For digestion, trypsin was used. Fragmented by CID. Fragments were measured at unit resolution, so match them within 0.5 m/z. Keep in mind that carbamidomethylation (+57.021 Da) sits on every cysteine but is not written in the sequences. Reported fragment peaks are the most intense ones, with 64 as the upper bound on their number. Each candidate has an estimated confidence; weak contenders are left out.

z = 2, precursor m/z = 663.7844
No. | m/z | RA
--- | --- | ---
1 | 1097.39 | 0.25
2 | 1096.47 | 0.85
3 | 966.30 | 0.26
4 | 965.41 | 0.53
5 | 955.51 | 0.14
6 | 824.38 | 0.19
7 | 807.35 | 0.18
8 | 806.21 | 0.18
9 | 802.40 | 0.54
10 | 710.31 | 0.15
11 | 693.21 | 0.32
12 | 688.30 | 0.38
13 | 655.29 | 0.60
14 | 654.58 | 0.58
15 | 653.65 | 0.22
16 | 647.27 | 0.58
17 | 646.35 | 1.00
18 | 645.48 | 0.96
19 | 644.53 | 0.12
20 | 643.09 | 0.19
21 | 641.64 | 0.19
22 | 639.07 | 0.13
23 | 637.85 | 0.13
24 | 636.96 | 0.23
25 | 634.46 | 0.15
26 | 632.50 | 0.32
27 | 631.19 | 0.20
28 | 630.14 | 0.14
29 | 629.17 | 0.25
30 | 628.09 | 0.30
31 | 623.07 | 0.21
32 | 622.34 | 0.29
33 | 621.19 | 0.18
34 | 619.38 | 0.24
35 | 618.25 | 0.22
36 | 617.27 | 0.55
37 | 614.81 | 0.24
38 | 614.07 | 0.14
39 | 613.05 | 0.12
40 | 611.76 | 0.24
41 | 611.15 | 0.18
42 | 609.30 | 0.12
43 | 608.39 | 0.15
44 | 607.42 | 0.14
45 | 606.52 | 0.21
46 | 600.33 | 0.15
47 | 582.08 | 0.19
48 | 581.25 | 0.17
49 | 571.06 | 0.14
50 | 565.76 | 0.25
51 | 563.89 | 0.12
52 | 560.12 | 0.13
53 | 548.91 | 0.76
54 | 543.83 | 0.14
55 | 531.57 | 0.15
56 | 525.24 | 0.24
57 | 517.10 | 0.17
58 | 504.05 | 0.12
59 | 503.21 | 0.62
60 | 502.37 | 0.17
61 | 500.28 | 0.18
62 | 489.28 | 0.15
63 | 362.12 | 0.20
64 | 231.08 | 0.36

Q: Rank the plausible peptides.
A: TEMYNANPDGSK - secure

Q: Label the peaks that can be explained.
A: {"503.21": "y5", "617.27": "y6", "688.30": "y7", "802.40": "y8", "965.41": "y9", "1096.47": "y10", "548.91": "y10^2", "231.08": "b2", "362.12": "b3", "525.24": "b4", "710.31": "b6", "824.38": "b7", "621.19": "b5-18", "693.21": "b6-17", "806.21": "b7-18", "611.15": "a5", "654.58": "prec-18^2", "504.05": "y5 iso1", "618.25": "y6 iso1", "966.30": "y9 iso1", "1097.39": "y10 iso1"}